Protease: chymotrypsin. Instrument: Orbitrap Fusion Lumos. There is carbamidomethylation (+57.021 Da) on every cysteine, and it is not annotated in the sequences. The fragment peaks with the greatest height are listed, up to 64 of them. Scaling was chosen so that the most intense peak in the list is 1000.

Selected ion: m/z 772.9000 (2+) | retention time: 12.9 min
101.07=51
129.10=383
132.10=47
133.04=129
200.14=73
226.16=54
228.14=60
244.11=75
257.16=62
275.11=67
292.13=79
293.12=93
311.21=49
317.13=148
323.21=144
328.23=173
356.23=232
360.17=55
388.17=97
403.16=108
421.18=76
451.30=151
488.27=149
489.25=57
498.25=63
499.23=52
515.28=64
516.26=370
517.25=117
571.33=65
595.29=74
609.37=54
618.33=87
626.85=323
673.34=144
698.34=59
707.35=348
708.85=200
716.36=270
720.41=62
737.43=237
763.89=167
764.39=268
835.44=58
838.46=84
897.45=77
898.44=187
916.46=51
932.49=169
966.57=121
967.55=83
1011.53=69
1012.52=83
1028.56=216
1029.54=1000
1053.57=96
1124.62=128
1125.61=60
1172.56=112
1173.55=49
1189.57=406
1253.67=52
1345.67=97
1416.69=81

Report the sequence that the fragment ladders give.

The uncharged mass of the precursor at m/z 772.9000 (2+) is 1543.785 Da.

Beginning at water plus a proton (19.018), read the y ions from the C-terminus:
y1 132.10: +113.08 = L/I
y2 292.13: +160.03 = C(+57.02)
y3 421.18: +129.05 = perhaps E
y(n) 835.44: +414.26 = residues left unassigned
y(n) 932.49: +97.05 = P
y(n) 1029.54: +97.05 = P
y(n) 1189.57: +160.03 = C(+57.02)
y(n) 1345.67: +156.10 = possibly R, or G + V
Mass difference, last y ion to MH+: 199.12 = possibly A + K

b series, read from the N-terminus, beginning at a proton (1.007):
b2 200.14: +199.13 = possibly A + K
b3 257.16: +57.02 = G
b4 356.23: +99.07 = V
b5 516.26: +160.03 = C(+57.02)
b(n) 838.46: +322.20 = residues left unassigned
b(n) 966.57: +128.11 = K
b(n) 1124.62: +158.05 = possibly A + S, or G + T
b(n) 1253.67: +129.05 = perhaps E
Subtract the last b ion from the whole peptide (MH+, less water): 273.11 = possibly C(+57.02) + L/I, or S + W

Between the cleavages of b 838.46 and y 835.44, by the precursor mass: 128.10 = K

Combined: [199.13 Da]GVCPPKK[158.05 Da][129.05 Da]CL. These steps give only the mass of each gap. Any L could be I.

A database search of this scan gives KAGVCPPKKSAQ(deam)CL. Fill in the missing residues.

199.13 = KA (calculated 199.132)
158.05 = SA (calculated 158.069)
129.05 = Q(deam) (calculated 129.043)
The whole peptide comes to 1543.785 Da, against 1543.785 measured.

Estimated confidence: fairly confident
Peak assignments: 132.10 y1; 292.13 y2; 421.18 y3; 835.44 y7; 932.49 y8; 1029.54 y9; 515.28 y9(2+); 1189.57 y10; 595.29 y10(2+); 1345.67 y12; 673.34 y12(2+); 1416.69 y13; 708.85 y13(2+); 200.14 b2; 257.16 b3; 356.23 b4; 516.26 b5; 838.46 b8; 966.57 b9; 1124.62 b11; 1253.67 b12; 403.16 y3-H2O; 1011.53 y9-H2O; 1012.52 y9-NH3; 1172.56 y10-NH3; 498.25 b5-H2O; 499.23 b5-NH3; 618.33 b12-H2O(2+); 698.34 b13-H2O(2+); 328.23 a4; 488.27 a5; 763.89 p-H2O(2+); 764.39 p-NH3(2+); 226.16 internal PK; 228.14 internal AGV; 317.13 internal GVC; 323.21 internal PPK; 388.17 internal AGVC; 451.30 internal PPKK; 609.37 internal PPKKSA; 133.04 immonium C(cam)